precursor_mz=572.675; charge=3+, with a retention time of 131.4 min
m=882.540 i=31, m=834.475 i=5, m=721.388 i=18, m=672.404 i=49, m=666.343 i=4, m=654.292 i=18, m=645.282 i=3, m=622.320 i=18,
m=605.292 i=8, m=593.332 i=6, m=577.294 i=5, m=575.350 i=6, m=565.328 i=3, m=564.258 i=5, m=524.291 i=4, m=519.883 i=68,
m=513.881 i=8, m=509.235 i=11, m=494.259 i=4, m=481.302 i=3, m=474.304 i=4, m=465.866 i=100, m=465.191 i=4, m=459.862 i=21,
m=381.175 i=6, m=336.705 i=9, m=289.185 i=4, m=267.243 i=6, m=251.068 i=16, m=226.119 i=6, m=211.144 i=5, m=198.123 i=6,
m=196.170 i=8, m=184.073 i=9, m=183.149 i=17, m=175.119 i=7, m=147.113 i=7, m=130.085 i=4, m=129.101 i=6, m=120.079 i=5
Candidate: [Carbamidomethyl]-APPADLVIPIPTISVR
Confidence: 70%
Lower-ranked matches: other [30%]
Explained peaks: y1 175.119 | y4 474.304 | y5 575.350 | y6 672.404 | y6++ 336.705 | y8 882.540 | b2 226.119 | b5 509.235 | b6 622.320 | b7 721.388 | b8 834.475 | a2 198.123 | internal PPAD 381.175 | internal PPADL 494.259 | internal PPADLV 593.332

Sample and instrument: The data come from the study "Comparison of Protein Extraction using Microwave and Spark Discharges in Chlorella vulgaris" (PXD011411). Sampled organism(s): Chlorella vulgaris. Sample details: material: whole cells; treatment: spark discharge; extract: pellet; time: directly processed. Cleavage enzyme: trypsin. Fragmentation was carried out by HCD, with Q Exactive as the instrument.